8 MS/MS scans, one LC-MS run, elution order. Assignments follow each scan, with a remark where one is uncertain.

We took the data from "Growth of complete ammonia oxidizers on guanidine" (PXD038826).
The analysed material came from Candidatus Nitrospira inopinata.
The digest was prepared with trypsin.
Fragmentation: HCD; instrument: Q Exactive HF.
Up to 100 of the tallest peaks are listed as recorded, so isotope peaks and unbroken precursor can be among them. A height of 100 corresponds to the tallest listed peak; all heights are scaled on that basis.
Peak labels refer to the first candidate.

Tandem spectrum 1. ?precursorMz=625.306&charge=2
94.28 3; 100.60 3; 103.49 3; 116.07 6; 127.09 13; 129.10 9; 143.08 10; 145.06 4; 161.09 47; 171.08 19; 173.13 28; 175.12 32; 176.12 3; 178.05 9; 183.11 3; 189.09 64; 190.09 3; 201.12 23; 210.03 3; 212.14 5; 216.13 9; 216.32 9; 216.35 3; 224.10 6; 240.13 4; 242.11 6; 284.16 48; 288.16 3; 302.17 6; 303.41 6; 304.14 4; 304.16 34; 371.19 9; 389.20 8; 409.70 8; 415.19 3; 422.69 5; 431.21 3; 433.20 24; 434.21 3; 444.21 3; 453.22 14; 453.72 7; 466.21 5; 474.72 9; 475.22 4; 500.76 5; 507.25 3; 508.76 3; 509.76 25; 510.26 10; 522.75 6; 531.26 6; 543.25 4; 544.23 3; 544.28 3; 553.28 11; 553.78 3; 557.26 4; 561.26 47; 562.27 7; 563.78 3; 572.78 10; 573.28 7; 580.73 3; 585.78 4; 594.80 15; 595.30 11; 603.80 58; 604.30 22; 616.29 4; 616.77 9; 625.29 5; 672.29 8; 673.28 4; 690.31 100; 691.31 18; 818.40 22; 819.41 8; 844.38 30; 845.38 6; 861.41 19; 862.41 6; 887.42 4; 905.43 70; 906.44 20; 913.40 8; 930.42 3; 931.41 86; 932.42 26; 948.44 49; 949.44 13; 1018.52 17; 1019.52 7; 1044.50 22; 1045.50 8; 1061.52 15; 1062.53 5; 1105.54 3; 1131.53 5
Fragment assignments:
ion	m/z
y1 +R	175.12
y2 +E	304.16
y3 +E	433.20
y4 +Q	561.26
y5 +E	690.31
y6 +K(carb)	861.41
y6++	431.21
y7 +S	948.44
y7++	474.72
y8 +L	1061.52
y8++	531.26
b2 +TS	189.09
b3 +L	302.17
b4 +S	389.20
y3-H2O	415.19
y4-H2O	543.25
y4-NH3	544.23
y5-H2O	672.29
y5-NH3	673.28
y6-NH3	844.38
y6-NH3++	422.69
y7-H2O	930.42
y7-NH3	931.41
y7-NH3++	466.21
y8-NH3	1044.50
y8-NH3++	522.75
y9-NH3	1131.53
b2-H2O	171.08
b3-H2O	284.16
b4-H2O	371.19
a2	161.09
internal SL-CO	173.13
internal SL-H2O	183.11
internal SL	201.12
internal SLS	288.16
y1 isotope	176.12
b2 isotope	190.09
y3 isotope	434.21
y7++ isotope	475.22
y4 isotope	562.27
y5 isotope	691.31
y6-NH3 isotope	845.38
y6 isotope	862.41
y7-NH3 isotope	932.42
y7 isotope	949.44
y8-NH3 isotope	1045.50
y8 isotope	1062.53
Putative IDs: {"TSLSK(carb)EQEER": "90%"}
Order taken from the database: T1-S2

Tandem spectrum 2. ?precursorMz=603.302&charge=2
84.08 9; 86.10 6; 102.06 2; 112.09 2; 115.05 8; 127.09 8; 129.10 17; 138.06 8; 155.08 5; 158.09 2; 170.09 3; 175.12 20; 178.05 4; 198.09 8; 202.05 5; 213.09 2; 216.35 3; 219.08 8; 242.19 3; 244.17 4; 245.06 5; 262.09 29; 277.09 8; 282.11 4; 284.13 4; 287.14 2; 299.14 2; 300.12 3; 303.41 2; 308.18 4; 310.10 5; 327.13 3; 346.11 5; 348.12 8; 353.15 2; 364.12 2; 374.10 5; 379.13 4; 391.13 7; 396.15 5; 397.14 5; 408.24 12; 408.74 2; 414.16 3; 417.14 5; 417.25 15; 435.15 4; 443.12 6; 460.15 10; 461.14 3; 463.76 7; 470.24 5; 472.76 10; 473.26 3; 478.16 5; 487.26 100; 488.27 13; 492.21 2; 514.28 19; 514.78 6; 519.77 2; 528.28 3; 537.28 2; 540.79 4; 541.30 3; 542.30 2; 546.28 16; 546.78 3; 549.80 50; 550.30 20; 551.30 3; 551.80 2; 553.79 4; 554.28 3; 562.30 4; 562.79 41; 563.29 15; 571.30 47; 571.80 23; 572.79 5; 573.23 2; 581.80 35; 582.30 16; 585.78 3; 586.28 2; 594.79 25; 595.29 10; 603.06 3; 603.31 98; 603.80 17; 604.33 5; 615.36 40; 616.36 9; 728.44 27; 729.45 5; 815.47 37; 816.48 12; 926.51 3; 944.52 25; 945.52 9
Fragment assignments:
ion	m/z
y1 +R	175.12
y4 +PNT	487.26
y5 +K	615.36
y5++	308.18
y6 +L	728.44
y7 +S	815.47
y7++	408.24
y8 +E	944.52
y8++	472.76
y9++ +M(ox)	546.28
b1 +(carb)-A	115.05
b2 +M(ox)	262.09
b3 +E	391.13
b4 +S	478.16
y1-NH3	158.09
y4-NH3	470.24
y8-H2O	926.51
y8-H2O++	463.76
y9-CH4SO++	514.28
y9-H2O++	537.28
b2-CH4SO	198.09
b3-CH4SO	327.13
b4-CH4SO	414.16
b4-H2O	460.15
b5-H2O	573.23
prec-CH4SO++	571.30
prec-NH3++	594.79
prec++	603.31
internal LK	242.19
internal M(ox)E	277.09
internal M(ox)ES-H2O	346.11
internal M(ox)ES	364.12
immonium K-NH3	84.08
immonium L/I	86.10
immonium E	102.06
immonium R-NH3	112.09
y7++ isotope	408.74
y8++ isotope	473.26
y4 isotope	488.27
y9-CH4SO++ isotope	514.78
y9++ isotope	546.78
prec-CH4SO++ isotope	571.80
prec-NH3++ isotope	595.29
prec++ isotope	603.80
y5 isotope	616.36
y6 isotope	729.45
y7 isotope	816.48
y8 isotope	945.52
Putative IDs: {"(carb)-AM(ox)ESLKPNTR": "85%"}
Order taken from the database: P7-T9

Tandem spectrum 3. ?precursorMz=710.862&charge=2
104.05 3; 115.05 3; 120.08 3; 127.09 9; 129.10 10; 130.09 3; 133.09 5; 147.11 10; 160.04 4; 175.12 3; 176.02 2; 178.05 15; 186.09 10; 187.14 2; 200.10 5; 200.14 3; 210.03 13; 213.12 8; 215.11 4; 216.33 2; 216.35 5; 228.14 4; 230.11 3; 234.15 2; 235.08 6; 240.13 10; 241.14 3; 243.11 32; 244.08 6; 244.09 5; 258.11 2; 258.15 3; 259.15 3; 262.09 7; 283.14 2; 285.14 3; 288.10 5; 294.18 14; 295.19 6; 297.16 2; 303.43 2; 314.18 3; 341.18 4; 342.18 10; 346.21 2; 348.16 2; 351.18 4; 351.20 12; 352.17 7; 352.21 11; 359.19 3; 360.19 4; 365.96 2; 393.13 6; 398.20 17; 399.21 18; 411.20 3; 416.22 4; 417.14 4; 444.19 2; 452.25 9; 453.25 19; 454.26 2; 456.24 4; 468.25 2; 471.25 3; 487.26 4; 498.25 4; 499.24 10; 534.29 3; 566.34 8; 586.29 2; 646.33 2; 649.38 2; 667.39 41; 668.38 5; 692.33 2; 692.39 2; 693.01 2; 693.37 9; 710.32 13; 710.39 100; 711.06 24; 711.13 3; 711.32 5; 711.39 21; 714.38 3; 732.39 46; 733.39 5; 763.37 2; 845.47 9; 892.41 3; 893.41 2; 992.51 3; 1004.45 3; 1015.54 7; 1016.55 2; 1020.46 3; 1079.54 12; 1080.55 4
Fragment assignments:
ion	m/z
y1 +K	147.11
y4 +GAA	346.21
y6 +ST	534.29
y8 +PT	732.39
y9 +I	845.47
y10 +M(ox)	992.51
y11 +S	1079.54
b1 +(carb)-A	115.05
b2 +A	186.09
b3 +G	243.11
b4 +V	342.18
y1-H2O	129.10
y1-NH3	130.09
y2-H2O	200.14
y8-H2O	714.38
y11-CH4SO	1015.54
b5-H2O	411.20
a3	215.11
a4	314.18
internal GAA	200.10
internal AGV	228.14
internal TGA	230.11
internal SM(ox)I	348.16
immonium M	104.05
y8 isotope	733.39
y11-CH4SO isotope	1016.55
y11 isotope	1080.55
Putative IDs: {"(carb)-AAGVSM(ox)IPTSTGAAK": "85%"}
Order taken from the database: P8-T9, S10-T11, G12-A14

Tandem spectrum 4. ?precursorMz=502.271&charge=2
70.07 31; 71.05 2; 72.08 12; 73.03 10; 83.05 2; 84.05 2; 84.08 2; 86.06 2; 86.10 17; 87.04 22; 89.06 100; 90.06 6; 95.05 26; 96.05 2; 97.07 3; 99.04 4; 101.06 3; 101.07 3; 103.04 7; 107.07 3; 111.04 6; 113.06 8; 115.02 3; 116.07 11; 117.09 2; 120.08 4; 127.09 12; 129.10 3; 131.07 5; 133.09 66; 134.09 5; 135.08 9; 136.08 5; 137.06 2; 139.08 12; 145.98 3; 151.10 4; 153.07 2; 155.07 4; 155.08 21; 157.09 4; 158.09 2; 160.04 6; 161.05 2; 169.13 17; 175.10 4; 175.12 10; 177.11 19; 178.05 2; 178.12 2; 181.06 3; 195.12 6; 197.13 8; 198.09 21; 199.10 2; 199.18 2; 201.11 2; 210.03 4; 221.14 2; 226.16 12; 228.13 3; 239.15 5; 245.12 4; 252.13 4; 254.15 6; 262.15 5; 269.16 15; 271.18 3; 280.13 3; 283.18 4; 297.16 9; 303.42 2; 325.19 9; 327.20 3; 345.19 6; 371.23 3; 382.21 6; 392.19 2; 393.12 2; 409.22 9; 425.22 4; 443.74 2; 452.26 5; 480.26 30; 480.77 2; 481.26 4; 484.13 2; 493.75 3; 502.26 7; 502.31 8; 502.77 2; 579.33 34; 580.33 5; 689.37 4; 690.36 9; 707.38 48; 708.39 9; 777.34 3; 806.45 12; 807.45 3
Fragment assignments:
ion	m/z
y1 +R	175.12
y2 +S	262.15
y3 +F	409.22
y4 +A	480.26
y5 +V	579.33
y6 +Q	707.38
y7 +V	806.45
y8++ +P	452.26
b2 +(carb)-GP	198.09
b3 +V	297.16
b4 +Q	425.22
y1-NH3	158.09
y2-NH3	245.12
y3-NH3	392.19
y6-H2O	689.37
y6-NH3	690.36
y6-H2O++	345.19
y8-NH3++	443.74
a3	269.16
internal PVQ	325.19
internal VQV	327.20
immonium P	70.07
immonium V	72.08
immonium Q-NH3	84.05
immonium Q	101.07
immonium F	120.08
y4 isotope	481.26
y5 isotope	580.33
y6 isotope	708.39
y7 isotope	807.45
Putative IDs: {"(carb)-GPVQVAFSR": "85%"}
Order taken from the database: none

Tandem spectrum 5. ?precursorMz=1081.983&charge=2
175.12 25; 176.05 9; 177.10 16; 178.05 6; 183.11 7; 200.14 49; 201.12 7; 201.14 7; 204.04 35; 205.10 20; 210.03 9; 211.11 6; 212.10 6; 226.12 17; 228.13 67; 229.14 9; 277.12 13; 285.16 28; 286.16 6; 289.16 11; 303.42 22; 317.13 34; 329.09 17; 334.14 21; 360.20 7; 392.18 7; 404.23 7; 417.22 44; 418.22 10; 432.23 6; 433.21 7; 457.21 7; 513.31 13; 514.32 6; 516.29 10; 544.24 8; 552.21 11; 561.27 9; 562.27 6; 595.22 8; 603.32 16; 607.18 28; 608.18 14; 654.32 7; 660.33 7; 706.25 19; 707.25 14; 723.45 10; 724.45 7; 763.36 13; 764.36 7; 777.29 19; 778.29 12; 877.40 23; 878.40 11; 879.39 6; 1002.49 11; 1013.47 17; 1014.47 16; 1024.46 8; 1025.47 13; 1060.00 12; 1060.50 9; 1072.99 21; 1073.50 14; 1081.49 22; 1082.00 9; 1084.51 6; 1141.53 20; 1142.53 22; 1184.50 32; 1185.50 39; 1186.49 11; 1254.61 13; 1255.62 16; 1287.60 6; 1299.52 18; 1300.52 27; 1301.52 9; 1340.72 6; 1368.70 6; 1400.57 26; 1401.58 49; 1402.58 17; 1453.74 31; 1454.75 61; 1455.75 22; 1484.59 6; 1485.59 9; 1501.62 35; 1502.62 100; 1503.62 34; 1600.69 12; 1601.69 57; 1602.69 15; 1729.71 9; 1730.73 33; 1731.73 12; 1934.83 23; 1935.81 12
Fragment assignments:
ion	m/z
y1 +R	175.12
y2 +N	289.16
y3 +A	360.20
y4 +G	417.22
y5 +V	516.29
y6 +S	603.32
y7 +C(cam)	763.36
y8 +N	877.40
y9 +F	1024.46
y10 +C(cam)	1184.50
y11 +D	1299.52
y12 +T	1400.57
y13 +T	1501.62
y14 +V	1600.69
b2 +NI	228.13
b3 +G	285.16
b4 +F	432.23
b5 +E	561.27
b6 +V	660.33
y13-NH3	1484.59
b2-NH3	211.11
b5-NH3	544.24
a2	200.14
a4	404.23
internal GFE	334.14
internal GFEV	433.21
a2 isotope	201.14
b2 isotope	229.14
b3 isotope	286.16
y4 isotope	418.22
b5 isotope	562.27
y7 isotope	764.36
y8 isotope	878.40
y9 isotope	1025.47
y10 isotope	1185.50
y10 2nd isotope	1186.49
y11 isotope	1300.52
y11 2nd isotope	1301.52
y12 isotope	1401.58
y12 2nd isotope	1402.58
y13-NH3 isotope	1485.59
y13 isotope	1502.62
y13 2nd isotope	1503.62
y14 isotope	1601.69
y14 2nd isotope	1602.69
Putative IDs: {"NIGFEVTTDC(cam)FNC(cam)SVGANR picked at isotope +2": "99%"}
Order taken from the database: N1-I2

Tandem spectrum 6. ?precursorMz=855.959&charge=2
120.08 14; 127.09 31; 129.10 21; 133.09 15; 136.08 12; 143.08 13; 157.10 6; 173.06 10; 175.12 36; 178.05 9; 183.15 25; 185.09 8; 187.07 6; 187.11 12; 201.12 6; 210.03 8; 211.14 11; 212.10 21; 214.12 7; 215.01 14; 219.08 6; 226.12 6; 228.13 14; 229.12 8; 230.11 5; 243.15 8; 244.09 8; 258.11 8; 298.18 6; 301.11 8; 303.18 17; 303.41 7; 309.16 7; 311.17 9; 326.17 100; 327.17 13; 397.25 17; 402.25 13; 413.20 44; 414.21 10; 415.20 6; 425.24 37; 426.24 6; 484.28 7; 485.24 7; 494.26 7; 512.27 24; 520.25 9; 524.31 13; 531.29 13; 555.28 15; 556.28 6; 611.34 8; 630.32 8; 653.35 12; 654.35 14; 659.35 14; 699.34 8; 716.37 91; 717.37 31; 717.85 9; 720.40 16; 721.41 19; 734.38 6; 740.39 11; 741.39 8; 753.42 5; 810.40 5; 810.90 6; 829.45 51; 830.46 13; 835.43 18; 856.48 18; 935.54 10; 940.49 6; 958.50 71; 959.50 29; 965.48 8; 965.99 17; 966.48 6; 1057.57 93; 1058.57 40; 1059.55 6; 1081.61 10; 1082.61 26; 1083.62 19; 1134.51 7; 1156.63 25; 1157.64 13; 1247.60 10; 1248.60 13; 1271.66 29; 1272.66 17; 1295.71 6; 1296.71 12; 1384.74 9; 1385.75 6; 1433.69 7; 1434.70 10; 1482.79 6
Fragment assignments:
ion	m/z
y1 +R	175.12
y2 +Q	303.18
y3 +V	402.25
y4 +E	531.29
y5 +Q	659.35
y6 +G	716.37
y7 +I	829.45
y8 +E	958.50
y9 +V	1057.57
y10 +V	1156.63
y11 +D	1271.66
y12 +L	1384.74
b1 +(carb)-V	143.08
b2 +S	230.11
b5 +PLD	555.28
b6 +V	654.35
b7 +V	753.42
y6-NH3	699.34
y8-H2O	940.49
b2-H2O	212.10
b3-H2O	309.16
internal SPL	298.18
internal PLD	326.17
internal SPLD	413.20
internal PLDV	425.24
internal QEVQ	485.24
internal PLDVV	524.31
internal PLDVVE	653.35
internal PLD isotope	327.17
internal SPLD isotope	414.21
internal PLDV isotope	426.24
b5 isotope	556.28
y6 isotope	717.37
y7 isotope	830.46
y8 isotope	959.50
y9 isotope	1058.57
y10 isotope	1157.64
y11 isotope	1272.66
y12 isotope	1385.75
Putative IDs: {"(carb)-VSPLDVVEIGQEVQR": "85%"}
Order taken from the database: none

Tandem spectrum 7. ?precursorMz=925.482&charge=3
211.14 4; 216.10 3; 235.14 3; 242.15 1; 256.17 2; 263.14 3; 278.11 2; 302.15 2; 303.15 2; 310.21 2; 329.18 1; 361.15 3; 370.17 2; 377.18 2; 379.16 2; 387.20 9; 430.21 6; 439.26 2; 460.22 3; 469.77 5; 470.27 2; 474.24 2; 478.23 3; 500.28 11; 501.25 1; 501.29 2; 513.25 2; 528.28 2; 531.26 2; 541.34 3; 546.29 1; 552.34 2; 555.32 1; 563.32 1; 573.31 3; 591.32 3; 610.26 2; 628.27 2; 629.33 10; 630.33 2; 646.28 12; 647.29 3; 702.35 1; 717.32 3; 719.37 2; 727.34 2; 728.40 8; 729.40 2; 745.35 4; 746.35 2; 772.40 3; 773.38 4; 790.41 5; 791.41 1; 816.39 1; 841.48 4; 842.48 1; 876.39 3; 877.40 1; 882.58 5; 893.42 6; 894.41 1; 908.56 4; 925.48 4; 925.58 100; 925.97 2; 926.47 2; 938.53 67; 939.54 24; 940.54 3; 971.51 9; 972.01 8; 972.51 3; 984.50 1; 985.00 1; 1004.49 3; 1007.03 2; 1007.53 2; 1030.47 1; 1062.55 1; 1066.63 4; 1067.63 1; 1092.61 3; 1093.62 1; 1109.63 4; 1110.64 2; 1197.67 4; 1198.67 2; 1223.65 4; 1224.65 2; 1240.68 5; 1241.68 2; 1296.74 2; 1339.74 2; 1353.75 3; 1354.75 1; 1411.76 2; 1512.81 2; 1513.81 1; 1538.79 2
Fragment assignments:
ion	m/z
y3 +PDR	387.20
y4 +L	500.28
y5 +E	629.33
y6 +V	728.40
y7 +L	841.48
y8 +P	938.53
y8++	469.77
y9 +K(carb)	1109.63
y9++	555.32
y10 +M	1240.68
y11 +V	1339.74
b2 +VY	263.14
b3 +N	377.18
b4 +T	478.23
b5 +L	591.32
b6 +Q	719.37
b7 +A	790.41
y3-NH3	370.17
y9-NH3	1092.61
y10-NH3	1223.65
y13-NH3	1538.79
y17-NH3++	984.50
b4-H2O	460.22
b5-H2O	573.31
b6-NH3	702.35
b7-H2O	772.40
b7-NH3	773.38
a2	235.14
a5	563.32
prec+++	925.48
internal PL	211.14
internal NT	216.10
internal LQ	242.15
internal YN	278.11
internal PGF	302.15
internal MK(carb)	303.15
internal PLV	310.21
internal NTL	329.18
internal YNT-H2O	361.15
internal YNT	379.16
internal PGFQ	430.21
internal PLVE	439.26
internal PGFQT	531.26
internal PLVEL	552.34
internal PGFQTD	646.28
y8++ isotope	470.27
y4 isotope	501.29
y5 isotope	630.33
internal PGFQTD isotope	647.29
y6 isotope	729.40
b7 isotope	791.41
y7 isotope	842.48
y8 isotope	939.54
y8 2nd isotope	940.54
y17-NH3++ isotope	985.00
y9-NH3 isotope	1093.62
y9 isotope	1110.64
y10-NH3 isotope	1224.65
y10 isotope	1241.68
Putative IDs: {"VYNTLQAPGFQTDVMK(carb)PLVELPDR": "90%"}
Order taken from the database: V1-Y2, P8-D13, P22-R24

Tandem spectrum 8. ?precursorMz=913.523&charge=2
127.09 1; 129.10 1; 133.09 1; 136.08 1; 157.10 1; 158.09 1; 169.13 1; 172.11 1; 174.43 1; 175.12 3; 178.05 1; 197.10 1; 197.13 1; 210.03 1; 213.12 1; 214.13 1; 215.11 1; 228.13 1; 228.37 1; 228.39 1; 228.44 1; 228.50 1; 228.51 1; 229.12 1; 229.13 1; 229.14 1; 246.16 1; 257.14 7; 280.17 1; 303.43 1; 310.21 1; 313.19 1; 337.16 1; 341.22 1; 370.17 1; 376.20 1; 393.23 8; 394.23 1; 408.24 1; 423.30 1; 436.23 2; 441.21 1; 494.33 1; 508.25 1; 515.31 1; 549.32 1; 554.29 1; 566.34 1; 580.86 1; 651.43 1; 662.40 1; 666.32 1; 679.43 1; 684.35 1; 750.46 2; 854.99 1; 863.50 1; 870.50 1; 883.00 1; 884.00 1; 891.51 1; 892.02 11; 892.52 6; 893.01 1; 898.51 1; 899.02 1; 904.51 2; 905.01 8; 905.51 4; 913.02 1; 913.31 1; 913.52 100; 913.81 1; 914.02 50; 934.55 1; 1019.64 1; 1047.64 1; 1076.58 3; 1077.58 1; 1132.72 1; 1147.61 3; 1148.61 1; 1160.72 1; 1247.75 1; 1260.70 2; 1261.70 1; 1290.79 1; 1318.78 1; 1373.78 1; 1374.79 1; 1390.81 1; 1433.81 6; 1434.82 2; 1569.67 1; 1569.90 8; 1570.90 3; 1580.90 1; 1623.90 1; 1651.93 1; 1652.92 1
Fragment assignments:
ion	m/z
y1 +R	175.12
y2 +A	246.16
y3 +F	393.23
y4 +D	508.25
y6 +SA	666.32
y10	1076.58
y11 +A	1147.61
y12 +I	1260.70
y13 +L	1373.78
y15 +PV	1569.90
y16++ +R	863.50
b2 +(carb)-GR	257.14
b5 +PVL	566.34
b6 +I	679.43
b7 +A	750.46
b9 +PS	934.55
b10 +I	1047.64
b11 +L	1160.72
b11++	580.86
b12 +S	1247.75
b13 +A	1318.78
b14 +D	1433.81
b15 +F	1580.90
b16 +A	1651.93
y1-NH3	158.09
y2-NH3	229.13
y3-NH3	376.20
y16-NH3++	854.99
b3-NH3	337.16
b4-NH3	436.23
b5-NH3	549.32
b6-NH3	662.40
b10-H2O++	515.31
a2	229.14
a6	651.43
a10	1019.64
a11	1132.72
a13	1290.79
prec-H2O++	904.51
prec-NH3++	905.01
prec++	913.52
internal PV-CO	169.13
internal PV	197.13
internal PVL	310.21
internal PVLI	423.30
internal PVLIA	494.33
y3 isotope	394.23
prec-NH3++ isotope	905.51
prec++ isotope	914.02
y10 isotope	1077.58
y11 isotope	1148.61
y12 isotope	1261.70
y13 isotope	1374.79
b14 isotope	1434.82
y15 isotope	1570.90
b16 isotope	1652.92
Putative IDs: {"(carb)-GRPVLIAPSILSADFAR": "70%"}